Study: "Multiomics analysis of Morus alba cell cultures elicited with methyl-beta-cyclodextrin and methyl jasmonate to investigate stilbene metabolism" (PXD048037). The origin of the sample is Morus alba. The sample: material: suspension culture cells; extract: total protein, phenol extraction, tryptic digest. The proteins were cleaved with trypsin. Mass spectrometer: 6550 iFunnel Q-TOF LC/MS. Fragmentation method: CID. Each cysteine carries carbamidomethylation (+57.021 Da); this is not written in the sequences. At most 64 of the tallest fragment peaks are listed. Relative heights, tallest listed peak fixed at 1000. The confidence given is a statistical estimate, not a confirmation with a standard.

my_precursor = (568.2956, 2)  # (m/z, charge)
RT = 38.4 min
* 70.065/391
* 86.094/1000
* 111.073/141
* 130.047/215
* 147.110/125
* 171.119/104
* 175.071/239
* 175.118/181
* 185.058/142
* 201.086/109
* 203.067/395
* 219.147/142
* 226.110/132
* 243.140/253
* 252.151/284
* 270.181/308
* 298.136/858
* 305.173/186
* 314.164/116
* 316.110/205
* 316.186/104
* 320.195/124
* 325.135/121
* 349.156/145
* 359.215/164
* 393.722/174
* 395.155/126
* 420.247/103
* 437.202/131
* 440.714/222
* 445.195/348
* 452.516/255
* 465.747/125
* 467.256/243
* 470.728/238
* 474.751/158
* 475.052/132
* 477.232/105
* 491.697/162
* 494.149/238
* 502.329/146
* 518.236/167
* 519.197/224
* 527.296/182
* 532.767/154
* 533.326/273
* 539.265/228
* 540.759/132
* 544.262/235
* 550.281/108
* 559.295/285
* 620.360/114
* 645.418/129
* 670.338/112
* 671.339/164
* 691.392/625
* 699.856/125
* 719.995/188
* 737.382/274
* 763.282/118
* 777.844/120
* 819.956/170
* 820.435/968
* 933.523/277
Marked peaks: 86.094 = L/I immonium, 147.110 = y1, 175.071 = a2, 185.058 = b2-H2O, 203.067 = b2, 298.136 = b3-H2O, 316.186 = int. ITT, 420.247 = y4, 445.195 = b4, 533.326 = y5, 559.295 = parent-H2O++, 620.360 = y6, 691.392 = y7, 820.435 = y8, 933.523 = y9
Peptide: DSLEASITTAK
P(correct): 0.99
PTMs: none
Formula: C47H82N12O20
Mass error: -0.2 ppm
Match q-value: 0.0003
Measured neutral mass: 1134.577 Da
Residues whose order the peaks leave open: D1-S2, T8-A10